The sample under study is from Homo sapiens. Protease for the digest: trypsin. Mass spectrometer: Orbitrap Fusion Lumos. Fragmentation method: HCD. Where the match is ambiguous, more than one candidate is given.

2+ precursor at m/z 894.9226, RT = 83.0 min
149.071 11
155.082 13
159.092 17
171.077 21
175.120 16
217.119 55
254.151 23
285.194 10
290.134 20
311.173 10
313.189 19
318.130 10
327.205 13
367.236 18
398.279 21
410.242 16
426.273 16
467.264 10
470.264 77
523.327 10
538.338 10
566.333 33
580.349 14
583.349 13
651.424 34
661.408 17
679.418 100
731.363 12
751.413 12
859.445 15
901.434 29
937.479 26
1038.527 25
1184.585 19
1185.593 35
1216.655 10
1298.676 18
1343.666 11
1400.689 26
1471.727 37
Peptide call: WMAGGTFTGEALQYTR, 0.99
Chemical formula: C80H117N21O24S | Calculated monoisotopic mass: 1787.8301 Da | Precursor error: +0.3 ppm | Matched intensity: 28% | Organism: Homo sapiens | Specificity: one end was not made by the enzyme | Residues whose order the peaks leave open: W1-M2, G5-T6, G9-E10, A11-T15
Annotated peaks:
imm W: 159.092
y1: 175.120
a2: 290.134
internal ALQ: 313.189
b2: 318.130
y6: 751.413
y8: 937.479
y9: 1038.527
y10: 1185.593
y12: 1343.666
y13: 1400.689
y14: 1471.727